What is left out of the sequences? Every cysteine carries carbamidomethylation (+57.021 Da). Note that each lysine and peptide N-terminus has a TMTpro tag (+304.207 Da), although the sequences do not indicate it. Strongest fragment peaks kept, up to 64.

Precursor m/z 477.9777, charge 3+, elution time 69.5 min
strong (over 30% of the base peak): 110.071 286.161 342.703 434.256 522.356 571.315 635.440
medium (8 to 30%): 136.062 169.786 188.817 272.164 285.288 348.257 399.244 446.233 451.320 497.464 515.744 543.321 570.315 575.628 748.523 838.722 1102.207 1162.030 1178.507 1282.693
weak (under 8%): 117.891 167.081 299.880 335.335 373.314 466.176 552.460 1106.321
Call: EHLLLAK
Chance of being right: 99%
Chemical formula: C54[13C]14H116N12[15N]4O16
Share of listed intensity explained: 62%
Precursor neutral mass: 1430.911 Da
Stretches of unproven order: none
What each peak is:
y1 451.320
y2 522.356
y3 635.440
y4 748.523
b1 434.256
b2 571.315
b2++ 286.161
b3++ 342.703
b4++ 399.244
a2 543.321
Imm-H 110.071

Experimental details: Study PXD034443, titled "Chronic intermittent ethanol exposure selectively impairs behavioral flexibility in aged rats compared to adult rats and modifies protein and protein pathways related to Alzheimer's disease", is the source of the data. The sample was obtained from Rattus norvegicus. Sample details: material: hippocampus; time: aged (70 weeks old at start); extract: phosphopeptide enrichment; tmt mix: ethanol gavage and water gavage rats; fraction: 11. Proteolysis was carried out with trypsin. These spectra were measured on Q Exactive HF.